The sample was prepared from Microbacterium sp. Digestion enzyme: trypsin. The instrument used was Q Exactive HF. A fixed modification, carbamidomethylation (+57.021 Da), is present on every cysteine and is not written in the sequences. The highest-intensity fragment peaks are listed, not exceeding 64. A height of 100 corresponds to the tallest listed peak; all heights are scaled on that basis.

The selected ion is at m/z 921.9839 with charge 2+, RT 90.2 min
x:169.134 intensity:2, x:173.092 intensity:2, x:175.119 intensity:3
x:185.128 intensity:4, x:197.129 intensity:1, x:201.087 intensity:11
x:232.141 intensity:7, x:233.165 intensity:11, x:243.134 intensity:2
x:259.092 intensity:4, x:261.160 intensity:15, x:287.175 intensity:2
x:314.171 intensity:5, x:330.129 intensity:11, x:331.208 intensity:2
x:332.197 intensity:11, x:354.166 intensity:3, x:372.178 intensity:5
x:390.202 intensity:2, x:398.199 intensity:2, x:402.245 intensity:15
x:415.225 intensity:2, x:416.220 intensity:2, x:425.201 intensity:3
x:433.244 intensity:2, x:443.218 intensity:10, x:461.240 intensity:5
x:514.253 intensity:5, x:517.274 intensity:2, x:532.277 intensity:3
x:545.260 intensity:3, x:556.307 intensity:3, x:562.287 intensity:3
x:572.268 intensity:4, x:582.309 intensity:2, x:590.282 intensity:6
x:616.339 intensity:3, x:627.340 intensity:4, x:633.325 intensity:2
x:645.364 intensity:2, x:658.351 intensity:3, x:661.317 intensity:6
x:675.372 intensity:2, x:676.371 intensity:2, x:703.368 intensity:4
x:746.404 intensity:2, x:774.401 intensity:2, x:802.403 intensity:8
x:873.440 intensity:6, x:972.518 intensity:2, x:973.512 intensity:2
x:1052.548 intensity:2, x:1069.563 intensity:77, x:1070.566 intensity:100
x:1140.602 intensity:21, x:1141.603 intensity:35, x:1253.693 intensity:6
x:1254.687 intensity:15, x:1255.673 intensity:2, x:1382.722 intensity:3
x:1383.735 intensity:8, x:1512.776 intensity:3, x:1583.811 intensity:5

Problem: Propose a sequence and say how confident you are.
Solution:
#1 FLAEELAPVAGEVDAVGR: 99%

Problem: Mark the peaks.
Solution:
int. PV-CO	169.13
int. AE-CO	173.09
y1	175.12
int. LA	185.13
int. PV	197.13
int. AE	201.09
y2	232.14
a2	233.17
int. EL	243.13
int. EE	259.09
b2	261.16
int. LAE	314.17
int. AEE	330.13
y3	331.21
b3	332.20
int. EEL-H2O	354.17
int. EEL	372.18
y4	402.25
a4	433.24
b4	461.24
y5	517.27
y12-NH3++	562.29
b5-H2O	572.27
b5	590.28
y6	616.34
y13++	627.34
a6	675.37
b6	703.37
a7	746.40
b7	774.40
y8	802.40
y9	873.44
y10	972.52
y11-NH3	1052.55
y11	1069.56
y11 13C	1070.57
y12	1140.60
y13	1253.69
y14	1382.72
b15	1512.78

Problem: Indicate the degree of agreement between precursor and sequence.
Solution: m/z (calc) = 921.9834; error = +0.5 ppm.

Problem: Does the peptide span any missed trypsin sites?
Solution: Missed cleavages: none.

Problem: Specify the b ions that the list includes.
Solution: b2, b3, b4, b5, b6, b7 and b15.

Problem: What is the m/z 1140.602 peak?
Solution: m/z 1140.602 is identified as y12, representing the last 12 residues (APVAGEVDAVGR), charge 1+.